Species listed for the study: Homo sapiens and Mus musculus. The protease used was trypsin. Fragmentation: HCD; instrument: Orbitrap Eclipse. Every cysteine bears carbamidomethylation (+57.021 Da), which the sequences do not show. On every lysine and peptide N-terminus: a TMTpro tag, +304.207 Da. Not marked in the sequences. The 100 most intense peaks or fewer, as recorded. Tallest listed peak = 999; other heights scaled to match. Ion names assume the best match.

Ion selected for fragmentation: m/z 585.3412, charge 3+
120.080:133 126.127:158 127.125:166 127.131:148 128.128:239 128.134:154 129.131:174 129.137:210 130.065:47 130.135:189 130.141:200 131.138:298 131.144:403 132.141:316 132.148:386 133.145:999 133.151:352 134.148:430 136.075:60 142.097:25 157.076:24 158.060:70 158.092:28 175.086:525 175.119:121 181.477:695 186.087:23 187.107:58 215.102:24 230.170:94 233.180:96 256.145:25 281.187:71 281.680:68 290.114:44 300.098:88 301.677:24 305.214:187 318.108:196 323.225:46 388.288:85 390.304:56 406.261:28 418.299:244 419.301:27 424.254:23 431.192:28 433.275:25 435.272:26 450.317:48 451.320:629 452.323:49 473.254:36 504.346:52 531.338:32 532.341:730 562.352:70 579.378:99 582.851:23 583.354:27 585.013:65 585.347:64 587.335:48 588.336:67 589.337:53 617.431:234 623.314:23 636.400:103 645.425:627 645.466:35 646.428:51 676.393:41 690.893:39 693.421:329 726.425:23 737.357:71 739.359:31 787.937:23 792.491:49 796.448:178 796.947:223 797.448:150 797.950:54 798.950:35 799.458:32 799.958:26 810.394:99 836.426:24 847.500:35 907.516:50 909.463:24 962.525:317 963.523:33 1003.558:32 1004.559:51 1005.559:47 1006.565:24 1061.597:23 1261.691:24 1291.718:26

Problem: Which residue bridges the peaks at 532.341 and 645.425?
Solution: Between the peaks lies a gap of 113.084, matching leucine or isoleucine (L/I), for which the residue mass is 113.084.

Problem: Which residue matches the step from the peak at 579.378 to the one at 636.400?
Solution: The two peaks differ by 57.022; this matches glycine (G), residue mass 57.021.

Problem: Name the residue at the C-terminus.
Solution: It is lysine (K).

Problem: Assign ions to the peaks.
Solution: 451.32 y1 +K, 579.38 y2 +Q, 636.40 y3 +G, 693.42 y4 +G, 792.49 y5 +V, 907.52 y6 +D, 418.30 b1 +L, 532.34 b2 +N, 645.43 b3 +I, 847.50 b4 +W(ox), 962.53 b5 +D, 1061.60 b6 +V, 562.35 y2-NH3, 281.68 y2-NH3^2, 676.39 y4-NH3, 390.30 a1, 504.35 a2, 617.43 a3, 158.09 internal-GQ-CO, 186.09 internal-GQ, 187.11 internal-DV-CO, 215.10 internal-DV, 290.11 internal-W(ox)D-CO, 318.11 internal-W(ox)D, 431.19 internal-IW(ox)D, 305.21 cleaved tag, 126.13 reporter ion, 127.13 reporter ion, 127.13 reporter ion, 128.13 reporter ion, 128.13 reporter ion, 129.13 reporter ion, 129.14 reporter ion, 130.14 reporter ion, 130.14 reporter ion, 131.14 reporter ion, 131.14 reporter ion, 132.14 reporter ion, 132.15 reporter ion, 133.15 reporter ion, 133.15 reporter ion, 134.15 reporter ion, 419.30 b1 13C, 452.32 y1 13C, 646.43 b3 13C, 963.52 b5 13C

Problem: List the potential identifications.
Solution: LNIW(ox)DVGGQK
ID confidence: good
Alternative assignments: none found

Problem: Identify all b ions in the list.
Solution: b1, b2, b3, b4, b5 and b6.

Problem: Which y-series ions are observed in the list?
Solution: y1, y2, y3, y4, y5 and y6.